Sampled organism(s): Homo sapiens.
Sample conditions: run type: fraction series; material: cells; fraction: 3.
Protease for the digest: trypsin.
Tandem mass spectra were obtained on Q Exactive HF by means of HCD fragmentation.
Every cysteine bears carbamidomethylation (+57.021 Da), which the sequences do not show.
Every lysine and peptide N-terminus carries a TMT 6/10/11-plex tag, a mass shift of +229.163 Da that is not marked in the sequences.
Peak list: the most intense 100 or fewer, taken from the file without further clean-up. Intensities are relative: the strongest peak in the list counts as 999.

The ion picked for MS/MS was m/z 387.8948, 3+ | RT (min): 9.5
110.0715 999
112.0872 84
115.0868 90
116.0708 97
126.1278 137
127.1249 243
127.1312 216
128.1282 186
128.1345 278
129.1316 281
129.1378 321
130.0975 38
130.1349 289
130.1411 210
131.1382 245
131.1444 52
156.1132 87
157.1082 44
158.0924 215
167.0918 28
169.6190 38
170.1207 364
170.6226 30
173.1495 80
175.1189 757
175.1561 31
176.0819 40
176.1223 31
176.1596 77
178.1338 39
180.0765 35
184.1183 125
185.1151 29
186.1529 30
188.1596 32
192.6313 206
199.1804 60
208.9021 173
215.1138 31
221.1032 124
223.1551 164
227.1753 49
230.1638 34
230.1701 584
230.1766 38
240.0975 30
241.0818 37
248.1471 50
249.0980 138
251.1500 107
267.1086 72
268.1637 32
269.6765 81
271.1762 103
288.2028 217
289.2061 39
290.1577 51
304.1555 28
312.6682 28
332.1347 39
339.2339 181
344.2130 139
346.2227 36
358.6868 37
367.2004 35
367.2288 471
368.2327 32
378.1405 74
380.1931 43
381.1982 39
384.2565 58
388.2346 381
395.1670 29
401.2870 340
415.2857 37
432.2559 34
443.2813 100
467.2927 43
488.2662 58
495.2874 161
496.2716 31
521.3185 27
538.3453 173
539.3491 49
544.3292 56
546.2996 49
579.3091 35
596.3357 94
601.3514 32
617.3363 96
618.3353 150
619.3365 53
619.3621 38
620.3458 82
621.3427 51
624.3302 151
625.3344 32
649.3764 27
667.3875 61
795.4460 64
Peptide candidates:
1. HQEHILR: secure, 99%
Chemical formula: C48[13C]4H85N16[15N]O13
Source protein: Transcription intermediary factor 1-beta (TRIM28, Q13263)
Precursor neutral mass: 1160.663 Da
Stretches of unproven order: none
Explained peaks:
mz,ion
110.07,Imm-H
175.12,y(1)
230.17,whole tag
367.23,b(1)
401.29,y(3)
129.14,reporter ion
130.13,reporter ion
129.13,reporter ion
128.13,reporter ion
131.14,reporter ion
127.12,reporter ion
288.20,y(2)
127.13,reporter ion
158.09,y(1)-NH3
130.14,reporter ion
192.63,y(3)-NH3++
128.13,reporter ion
339.23,a(1)
538.35,y(4)
223.16,internal HI-CO
495.29,b(2)
624.33,b(3)
249.10,internal EH-H2O
126.13,reporter ion
184.12,b(1)++
251.15,internal HI
271.18,y(2)-NH3
596.34,a(3)
112.09,Imm-R-NH3
269.68,y(4)++
267.11,internal EH
795.45,y(6)
667.39,y(5)
199.18,internal IL-CO
384.26,y(3)-NH3
131.14,reporter ion
248.15,b(2)++
227.18,internal IL
539.35,y(4) M+1
157.11,y(1)-H2O
467.29,a(2)
380.19,internal EHI
289.21,y(2) M+1
625.33,b(3) M+1
368.23,b(1) M+1
176.12,y(1) M+1
395.17,internal QEH
312.67,b(3)++
304.16,b(3)-NH3++
521.32,y(4)-NH3
649.38,y(5)-H2O